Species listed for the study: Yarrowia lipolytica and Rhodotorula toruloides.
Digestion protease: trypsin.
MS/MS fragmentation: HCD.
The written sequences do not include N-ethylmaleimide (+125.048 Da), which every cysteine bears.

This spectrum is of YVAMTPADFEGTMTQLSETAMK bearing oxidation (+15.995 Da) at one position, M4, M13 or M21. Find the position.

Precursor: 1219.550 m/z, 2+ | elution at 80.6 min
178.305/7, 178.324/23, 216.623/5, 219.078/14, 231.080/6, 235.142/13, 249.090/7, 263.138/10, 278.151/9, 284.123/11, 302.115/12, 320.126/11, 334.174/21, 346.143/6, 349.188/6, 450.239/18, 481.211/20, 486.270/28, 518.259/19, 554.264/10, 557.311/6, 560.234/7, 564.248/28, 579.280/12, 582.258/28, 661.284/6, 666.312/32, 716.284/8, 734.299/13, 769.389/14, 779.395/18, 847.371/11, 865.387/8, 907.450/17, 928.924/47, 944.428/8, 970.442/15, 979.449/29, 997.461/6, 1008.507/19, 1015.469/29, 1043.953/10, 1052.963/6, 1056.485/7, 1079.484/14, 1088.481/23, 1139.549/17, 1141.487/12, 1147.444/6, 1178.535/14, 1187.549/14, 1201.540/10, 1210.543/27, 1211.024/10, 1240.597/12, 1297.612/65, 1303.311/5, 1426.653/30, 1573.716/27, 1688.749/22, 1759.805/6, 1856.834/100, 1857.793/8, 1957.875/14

Agreement with y17++ at 928.924, y12 at 1297.612 and y17 at 1856.834 is found for M4 but not for M13. Modification at M4 explains y17++ at 928.924, y12 at 1297.612 and y17 at 1856.834; modification at M21 does not. The modified site is M4, giving YVAM[+15.9949]TPADFEGTMTQLSETAMK.

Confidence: almost certain, 99%
Fragment ions:
278.151,y2
349.188,y3
450.239,y4
579.280,y5
666.312,y6
779.395,y7
907.450,y8
1008.507,y9
1139.549,y10
1240.597,y11
1297.612,y12
1426.653,y13
1573.716,y14
1688.749,y15
1759.805,y16
1856.834,y17
928.924,y17++
1957.875,y18
979.449,y18++
1052.963,y19++
1088.481,y20++
263.138,b2
334.174,b3
481.211,b4
582.258,b5
865.387,b8
1141.487,b10
970.442,y18-H2O++
1043.953,y19-H2O++
1056.485,y20-CH4SO++
1079.484,y20-H2O++
518.259,b5-CH4SO
564.248,b5-H2O
847.371,b8-H2O
235.142,a2
554.264,a5
1187.549,parent-CH4SO++
1210.543,parent-H2O++
1211.024,parent-NH3++
219.078,int(AM[+15.9949])
231.080,int(M[+15.9949]T-H2O)
249.090,int(M[+15.9949]T)
284.123,int(PAD)
302.115,int(AM[+15.9949]T-H2O)
320.126,int(AM[+15.9949]T)
346.143,int(M[+15.9949]TP)
560.234,int(PADFE)